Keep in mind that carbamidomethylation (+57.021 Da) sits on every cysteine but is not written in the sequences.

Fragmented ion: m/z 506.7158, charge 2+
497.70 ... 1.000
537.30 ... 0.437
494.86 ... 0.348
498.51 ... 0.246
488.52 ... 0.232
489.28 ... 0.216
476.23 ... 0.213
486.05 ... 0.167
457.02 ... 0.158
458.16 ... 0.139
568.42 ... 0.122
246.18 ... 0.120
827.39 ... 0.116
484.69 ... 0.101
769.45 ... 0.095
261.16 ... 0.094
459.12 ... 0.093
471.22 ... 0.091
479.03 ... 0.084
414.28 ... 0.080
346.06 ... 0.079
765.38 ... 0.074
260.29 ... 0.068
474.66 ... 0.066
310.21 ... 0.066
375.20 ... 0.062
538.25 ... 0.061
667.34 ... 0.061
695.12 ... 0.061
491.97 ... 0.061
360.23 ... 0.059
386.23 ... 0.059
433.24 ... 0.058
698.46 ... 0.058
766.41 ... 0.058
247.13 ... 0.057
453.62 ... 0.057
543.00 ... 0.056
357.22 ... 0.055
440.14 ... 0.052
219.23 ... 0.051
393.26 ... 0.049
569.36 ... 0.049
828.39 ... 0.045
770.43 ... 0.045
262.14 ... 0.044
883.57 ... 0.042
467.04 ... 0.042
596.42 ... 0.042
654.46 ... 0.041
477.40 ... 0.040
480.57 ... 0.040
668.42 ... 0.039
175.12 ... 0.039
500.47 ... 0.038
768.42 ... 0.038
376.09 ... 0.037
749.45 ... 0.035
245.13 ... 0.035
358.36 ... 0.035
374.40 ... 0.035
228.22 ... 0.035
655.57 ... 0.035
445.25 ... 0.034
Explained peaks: y4 at 476.23, y7 at 883.57, b3 at 440.14, b4 at 537.30, b6 at 765.38, b5-H3PO4 at 568.42, b6-H3PO4 at 667.34, b7-H3PO4 at 768.42, p-H2O^2 at 497.70, y4 13C at 477.40, b4 13C at 538.25, b5-H3PO4 13C at 569.36
Candidates, best first:
1) EET(ph)PEVTK [65%]
2) EETPEVT(ph)K [15%]
3) ARES(ph)ENAR [10%]

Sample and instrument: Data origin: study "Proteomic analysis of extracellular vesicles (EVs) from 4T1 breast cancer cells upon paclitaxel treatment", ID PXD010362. Sample: Mus musculus. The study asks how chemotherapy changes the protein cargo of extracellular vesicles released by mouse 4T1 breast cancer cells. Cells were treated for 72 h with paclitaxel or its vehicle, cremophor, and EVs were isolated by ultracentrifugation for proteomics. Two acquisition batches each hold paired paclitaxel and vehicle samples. Sample conditions: strain: 4T1; material: extracellular vesicles; treatment: paclitaxel; time: 72 h; medium: EV-depleted medium with 5% FBS. Note that the instrument was LTQ Orbitrap Elite. The fragment scans are low resolution (about ±0.5 m/z).